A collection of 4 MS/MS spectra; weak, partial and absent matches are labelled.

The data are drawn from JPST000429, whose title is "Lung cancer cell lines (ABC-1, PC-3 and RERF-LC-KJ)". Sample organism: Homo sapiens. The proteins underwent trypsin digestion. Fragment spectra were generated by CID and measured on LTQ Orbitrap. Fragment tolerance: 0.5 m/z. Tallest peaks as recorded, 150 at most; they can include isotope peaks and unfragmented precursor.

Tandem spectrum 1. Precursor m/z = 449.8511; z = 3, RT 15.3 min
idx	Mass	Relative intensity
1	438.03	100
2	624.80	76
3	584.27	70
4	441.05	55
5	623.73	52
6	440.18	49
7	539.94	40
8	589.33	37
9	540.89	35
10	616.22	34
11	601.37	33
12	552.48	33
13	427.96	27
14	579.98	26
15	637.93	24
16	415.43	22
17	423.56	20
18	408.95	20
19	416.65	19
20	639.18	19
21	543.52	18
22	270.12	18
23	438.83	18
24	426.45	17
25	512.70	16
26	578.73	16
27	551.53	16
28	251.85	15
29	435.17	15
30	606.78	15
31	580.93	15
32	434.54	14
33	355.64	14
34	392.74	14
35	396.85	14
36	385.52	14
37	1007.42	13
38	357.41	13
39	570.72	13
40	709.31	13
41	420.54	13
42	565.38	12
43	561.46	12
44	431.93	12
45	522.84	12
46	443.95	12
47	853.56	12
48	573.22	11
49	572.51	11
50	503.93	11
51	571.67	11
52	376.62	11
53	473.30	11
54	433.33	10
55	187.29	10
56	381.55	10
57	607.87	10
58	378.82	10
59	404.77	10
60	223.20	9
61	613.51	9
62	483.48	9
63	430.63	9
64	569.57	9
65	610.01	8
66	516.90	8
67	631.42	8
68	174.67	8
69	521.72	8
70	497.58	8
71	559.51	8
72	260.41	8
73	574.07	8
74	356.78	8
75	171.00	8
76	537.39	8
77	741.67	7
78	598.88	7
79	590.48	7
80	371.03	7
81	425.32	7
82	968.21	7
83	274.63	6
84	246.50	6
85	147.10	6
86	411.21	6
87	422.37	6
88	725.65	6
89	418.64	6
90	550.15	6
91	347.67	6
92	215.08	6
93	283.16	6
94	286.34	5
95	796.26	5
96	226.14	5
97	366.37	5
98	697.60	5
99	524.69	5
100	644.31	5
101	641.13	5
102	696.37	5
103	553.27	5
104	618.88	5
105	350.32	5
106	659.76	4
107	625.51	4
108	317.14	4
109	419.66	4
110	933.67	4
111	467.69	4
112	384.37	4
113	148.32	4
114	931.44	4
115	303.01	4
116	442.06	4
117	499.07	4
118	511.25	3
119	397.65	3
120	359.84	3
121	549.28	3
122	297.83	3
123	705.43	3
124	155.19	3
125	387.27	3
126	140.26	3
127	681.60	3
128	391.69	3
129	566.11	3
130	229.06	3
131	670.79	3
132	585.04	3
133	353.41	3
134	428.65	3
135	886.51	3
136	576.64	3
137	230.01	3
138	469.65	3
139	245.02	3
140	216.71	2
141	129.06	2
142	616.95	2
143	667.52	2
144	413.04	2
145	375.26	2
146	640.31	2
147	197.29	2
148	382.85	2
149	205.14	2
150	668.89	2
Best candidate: no reliable match
Measured neutral mass: 1346.531 Da

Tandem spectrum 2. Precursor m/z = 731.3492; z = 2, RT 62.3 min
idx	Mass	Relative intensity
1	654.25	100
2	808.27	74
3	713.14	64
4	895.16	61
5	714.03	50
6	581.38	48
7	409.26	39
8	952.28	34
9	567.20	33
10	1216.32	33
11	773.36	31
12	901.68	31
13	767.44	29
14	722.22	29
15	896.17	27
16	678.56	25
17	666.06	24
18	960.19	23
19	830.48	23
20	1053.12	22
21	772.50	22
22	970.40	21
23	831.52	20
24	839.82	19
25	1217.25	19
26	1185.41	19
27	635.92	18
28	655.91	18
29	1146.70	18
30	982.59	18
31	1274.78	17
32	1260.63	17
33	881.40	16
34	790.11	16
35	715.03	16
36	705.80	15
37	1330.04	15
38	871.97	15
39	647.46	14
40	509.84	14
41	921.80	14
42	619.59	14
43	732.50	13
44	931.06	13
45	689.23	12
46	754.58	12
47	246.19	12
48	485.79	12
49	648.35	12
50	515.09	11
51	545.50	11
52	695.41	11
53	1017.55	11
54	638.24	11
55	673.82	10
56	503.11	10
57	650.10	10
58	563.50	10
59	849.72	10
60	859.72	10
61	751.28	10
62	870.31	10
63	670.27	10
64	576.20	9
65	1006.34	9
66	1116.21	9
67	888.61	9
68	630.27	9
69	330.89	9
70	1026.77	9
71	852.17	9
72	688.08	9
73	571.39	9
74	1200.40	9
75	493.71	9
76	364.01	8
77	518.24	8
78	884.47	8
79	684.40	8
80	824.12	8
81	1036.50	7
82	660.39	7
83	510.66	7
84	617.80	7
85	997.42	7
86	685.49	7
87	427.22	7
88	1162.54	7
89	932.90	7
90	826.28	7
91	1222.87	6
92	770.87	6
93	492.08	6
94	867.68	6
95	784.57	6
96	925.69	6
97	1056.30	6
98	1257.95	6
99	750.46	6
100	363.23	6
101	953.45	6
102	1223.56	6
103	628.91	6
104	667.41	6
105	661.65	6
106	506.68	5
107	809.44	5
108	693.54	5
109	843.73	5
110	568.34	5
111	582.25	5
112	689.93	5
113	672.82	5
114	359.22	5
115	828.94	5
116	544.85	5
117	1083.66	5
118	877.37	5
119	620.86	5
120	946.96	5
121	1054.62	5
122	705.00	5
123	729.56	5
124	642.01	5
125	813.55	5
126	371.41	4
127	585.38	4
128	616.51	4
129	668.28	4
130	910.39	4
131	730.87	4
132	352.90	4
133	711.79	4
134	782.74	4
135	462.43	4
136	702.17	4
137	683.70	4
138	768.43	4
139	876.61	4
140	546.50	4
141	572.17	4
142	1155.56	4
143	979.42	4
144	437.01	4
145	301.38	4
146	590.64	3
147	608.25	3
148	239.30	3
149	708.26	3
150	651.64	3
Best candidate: TTSGYAGGLSSAYGGL (confidence 0.99)
Source protein: Keratin, type II cytoskeletal 8 (KRT8, P05787)
Measured neutral mass: 1460.684 Da
Residues whose order the peaks leave open: T1-Y5, S11-A12, G14-L16
Annotation: y3 (246.19), y4 (409.26), b5-H2O (492.08), y6 (567.20), y6 isotope (568.34), b6 (581.38), b6 isotope (582.25), b7 (638.24), y7 (654.25), b8 (695.41), parent-H2O²⁺ (722.22), y8 (767.44), y8 isotope (768.43), b9 (808.27), b9 isotope (809.44), b10-H2O (877.37), y10 (881.40), b10 (895.16), b10 isotope (896.17), y11 (952.28), y11 isotope (953.45), b13 (1216.32), b13 isotope (1217.25)

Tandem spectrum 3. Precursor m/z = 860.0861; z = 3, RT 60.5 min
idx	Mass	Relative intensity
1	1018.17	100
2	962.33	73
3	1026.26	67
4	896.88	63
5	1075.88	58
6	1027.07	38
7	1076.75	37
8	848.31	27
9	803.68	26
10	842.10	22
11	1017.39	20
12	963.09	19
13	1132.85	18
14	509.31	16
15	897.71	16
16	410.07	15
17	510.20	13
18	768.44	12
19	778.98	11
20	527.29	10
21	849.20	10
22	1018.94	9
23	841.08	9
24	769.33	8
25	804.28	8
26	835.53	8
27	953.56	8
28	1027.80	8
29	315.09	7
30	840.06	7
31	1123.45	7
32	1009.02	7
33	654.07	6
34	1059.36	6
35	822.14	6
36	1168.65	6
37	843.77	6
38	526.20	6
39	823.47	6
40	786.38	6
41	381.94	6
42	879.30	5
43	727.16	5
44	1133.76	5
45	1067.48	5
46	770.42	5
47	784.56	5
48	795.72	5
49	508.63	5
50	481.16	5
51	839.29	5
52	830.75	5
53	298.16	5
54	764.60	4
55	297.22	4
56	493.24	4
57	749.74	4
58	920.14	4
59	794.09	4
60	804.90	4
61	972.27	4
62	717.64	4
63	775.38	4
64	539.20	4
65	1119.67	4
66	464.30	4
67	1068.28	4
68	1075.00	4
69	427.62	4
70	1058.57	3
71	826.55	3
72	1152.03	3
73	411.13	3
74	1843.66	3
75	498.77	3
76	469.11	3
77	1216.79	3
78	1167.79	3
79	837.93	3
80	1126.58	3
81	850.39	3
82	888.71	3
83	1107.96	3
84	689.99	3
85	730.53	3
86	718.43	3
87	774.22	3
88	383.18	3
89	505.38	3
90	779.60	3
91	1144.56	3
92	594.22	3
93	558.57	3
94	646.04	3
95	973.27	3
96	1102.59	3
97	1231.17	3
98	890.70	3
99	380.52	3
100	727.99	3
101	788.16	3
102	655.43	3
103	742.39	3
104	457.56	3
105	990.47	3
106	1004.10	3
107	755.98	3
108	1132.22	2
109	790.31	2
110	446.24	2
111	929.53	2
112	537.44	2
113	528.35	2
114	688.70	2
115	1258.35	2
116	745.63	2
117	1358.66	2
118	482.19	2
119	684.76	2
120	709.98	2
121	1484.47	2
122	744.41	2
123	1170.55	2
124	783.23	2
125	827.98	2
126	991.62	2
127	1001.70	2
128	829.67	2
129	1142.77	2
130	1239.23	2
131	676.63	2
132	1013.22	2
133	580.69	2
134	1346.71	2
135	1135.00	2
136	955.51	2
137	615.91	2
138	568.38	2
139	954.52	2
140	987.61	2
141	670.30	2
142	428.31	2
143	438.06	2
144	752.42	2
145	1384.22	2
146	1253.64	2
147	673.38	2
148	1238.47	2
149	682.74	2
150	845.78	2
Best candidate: ENALVQMADGN(+0.98)QAQLAMSHLNGHK (confidence 0.50) or ENALVQMADGNQAQLAMSHLN(+0.98)GHK (confidence 0.30)
Same sequence; the site is what is uncertain.
Source protein: Polypyrimidine tract-binding protein 1 (PTBP1, P26599)
Measured neutral mass: 2577.236 Da
Annotation (top candidate): b3 (315.09), b4-H2O (410.07), b4 (428.31), b5-H2O (509.31), b5 (527.29), b5 isotope (528.35), b6 (655.43), b7-H2O (768.44), b7 (786.38), y15²⁺ (803.68), y17²⁺ (896.88), y18²⁺ (962.33), y19-H2O²⁺ (1017.39), y19²⁺ (1026.26), y20²⁺ (1075.88), y21²⁺ (1132.85), b11 (1144.56)

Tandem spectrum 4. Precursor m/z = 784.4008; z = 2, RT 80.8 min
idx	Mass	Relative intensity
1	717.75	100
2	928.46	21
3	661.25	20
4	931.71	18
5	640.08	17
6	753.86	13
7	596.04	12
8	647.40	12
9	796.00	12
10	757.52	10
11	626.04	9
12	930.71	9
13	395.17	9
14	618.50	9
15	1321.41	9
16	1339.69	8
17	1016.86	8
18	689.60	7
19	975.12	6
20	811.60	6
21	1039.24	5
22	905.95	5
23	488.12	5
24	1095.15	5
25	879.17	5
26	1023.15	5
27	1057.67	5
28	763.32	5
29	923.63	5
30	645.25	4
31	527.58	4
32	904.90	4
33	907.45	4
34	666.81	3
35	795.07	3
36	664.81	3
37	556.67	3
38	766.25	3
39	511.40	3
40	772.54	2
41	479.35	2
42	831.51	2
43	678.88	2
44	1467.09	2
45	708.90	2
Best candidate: LYAYEPADTALLLD (confidence 0.90)
Source protein: Anterior gradient protein 2 homolog (AGR2, O95994)
Measured neutral mass: 1566.787 Da
Residues whose order the peaks leave open: L1-E5, P6-D8, T9-A10, L13-D14
Annotation: b5 (640.08), y6 (645.25), y9 (928.46), y10-H2O (1039.24), b10 (1095.15), b12 (1321.41)